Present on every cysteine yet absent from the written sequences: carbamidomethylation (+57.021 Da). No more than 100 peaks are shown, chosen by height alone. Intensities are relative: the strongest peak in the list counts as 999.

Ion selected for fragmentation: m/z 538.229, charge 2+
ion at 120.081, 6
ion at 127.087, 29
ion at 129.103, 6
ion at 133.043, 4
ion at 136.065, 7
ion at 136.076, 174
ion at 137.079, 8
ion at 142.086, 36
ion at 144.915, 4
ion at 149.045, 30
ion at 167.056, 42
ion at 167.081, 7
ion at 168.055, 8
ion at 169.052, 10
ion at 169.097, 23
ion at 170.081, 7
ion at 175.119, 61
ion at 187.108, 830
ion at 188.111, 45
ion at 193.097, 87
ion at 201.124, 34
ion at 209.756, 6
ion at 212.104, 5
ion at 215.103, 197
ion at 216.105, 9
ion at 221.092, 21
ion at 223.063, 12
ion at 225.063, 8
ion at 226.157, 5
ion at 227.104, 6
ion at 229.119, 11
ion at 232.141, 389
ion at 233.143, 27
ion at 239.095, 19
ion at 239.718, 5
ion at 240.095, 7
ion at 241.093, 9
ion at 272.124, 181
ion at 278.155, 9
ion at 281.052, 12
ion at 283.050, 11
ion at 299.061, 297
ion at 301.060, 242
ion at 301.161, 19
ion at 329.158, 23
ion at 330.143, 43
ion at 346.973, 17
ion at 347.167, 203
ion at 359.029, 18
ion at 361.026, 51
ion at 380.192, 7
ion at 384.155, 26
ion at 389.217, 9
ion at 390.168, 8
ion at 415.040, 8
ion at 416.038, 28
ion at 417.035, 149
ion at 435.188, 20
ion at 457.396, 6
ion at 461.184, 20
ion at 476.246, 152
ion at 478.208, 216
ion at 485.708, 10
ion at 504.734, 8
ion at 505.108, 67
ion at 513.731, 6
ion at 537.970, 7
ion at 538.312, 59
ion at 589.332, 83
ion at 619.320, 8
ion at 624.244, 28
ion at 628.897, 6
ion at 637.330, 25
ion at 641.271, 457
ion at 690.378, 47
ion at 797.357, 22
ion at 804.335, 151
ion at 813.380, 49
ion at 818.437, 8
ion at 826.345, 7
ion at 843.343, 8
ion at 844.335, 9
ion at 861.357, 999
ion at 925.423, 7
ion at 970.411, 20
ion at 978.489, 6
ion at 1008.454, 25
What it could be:
1) DVGYYMN(+0.98)GR [very high]
Modifications: deamidation on N7
Matched intensity: 69%
Backbone bonds with an ion: 7 of 8
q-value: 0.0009
From protein: 39S ribosomal protein L41, mitochondrial (LOC113508896, A0A7E5X3U1)
Measured neutral mass: 1074.443 Da
Residues whose order the peaks leave open: D1-V2
What each peak is:
136.076,imm(Y)
137.079,imm(Y) isotope
175.119,y(1)
187.108,a(2)
188.111,a(2) isotope
193.097,internal GY-CO
215.103,b(2)
216.105,b(2) isotope
221.092,internal GY
232.141,y(2)
233.143,y(2) isotope
272.124,b(3)
329.158,y(3)-H2O
330.143,y(3)-NH3
347.167,y(3)
384.155,internal GYY
435.188,b(4)
461.184,y(4)-NH3
478.208,y(4)
624.244,y(5)-NH3
641.271,y(5)
804.335,y(6)
861.357,y(7)

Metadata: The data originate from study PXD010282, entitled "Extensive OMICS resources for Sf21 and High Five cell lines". Species listed for the study: Spodoptera frugiperda and Trichoplusia ni. The proteins were cleaved with trypsin. Where isotope peaks gave a fragment's charge, it was converted to its singly charged m/z.